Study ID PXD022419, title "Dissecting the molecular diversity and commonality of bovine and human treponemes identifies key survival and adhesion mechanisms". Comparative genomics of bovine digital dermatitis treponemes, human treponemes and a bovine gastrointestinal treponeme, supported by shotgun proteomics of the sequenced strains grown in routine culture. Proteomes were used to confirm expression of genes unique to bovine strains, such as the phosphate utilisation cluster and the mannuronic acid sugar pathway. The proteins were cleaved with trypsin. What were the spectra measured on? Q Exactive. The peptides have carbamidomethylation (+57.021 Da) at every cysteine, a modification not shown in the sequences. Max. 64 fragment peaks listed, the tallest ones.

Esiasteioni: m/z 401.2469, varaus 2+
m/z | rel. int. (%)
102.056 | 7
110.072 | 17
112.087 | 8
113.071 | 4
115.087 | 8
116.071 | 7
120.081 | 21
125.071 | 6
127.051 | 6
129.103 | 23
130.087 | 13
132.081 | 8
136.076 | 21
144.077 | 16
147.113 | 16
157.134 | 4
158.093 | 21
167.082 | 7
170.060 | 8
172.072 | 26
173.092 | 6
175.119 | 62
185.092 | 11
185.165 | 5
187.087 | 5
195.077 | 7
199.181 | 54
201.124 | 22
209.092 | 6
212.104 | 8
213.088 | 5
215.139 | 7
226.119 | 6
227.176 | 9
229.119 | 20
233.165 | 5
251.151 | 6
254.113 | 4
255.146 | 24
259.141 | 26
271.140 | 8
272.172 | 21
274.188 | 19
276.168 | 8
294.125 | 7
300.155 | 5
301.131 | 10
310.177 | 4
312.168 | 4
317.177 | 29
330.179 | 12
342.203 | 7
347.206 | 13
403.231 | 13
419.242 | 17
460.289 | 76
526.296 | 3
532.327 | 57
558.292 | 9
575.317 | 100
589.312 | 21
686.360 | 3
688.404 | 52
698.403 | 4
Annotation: y1 (175.12), y2 (276.17), y3 (347.21), y4 (460.29), y5 (575.32), y6 (688.40), b2 (227.18), b3 (342.20), y1-NH3 (158.09), y2-NH3 (259.14), y3-NH3 (330.18), y5-NH3 (558.29), a2 (199.18), AT internal (173.09), LD-CO internal (201.12), LD internal (229.12), DLA internal (300.16), imm R-NH3 (112.09)
Best hit: ILDLATR (confidence 75%); else LLDLATR (confidence 25%)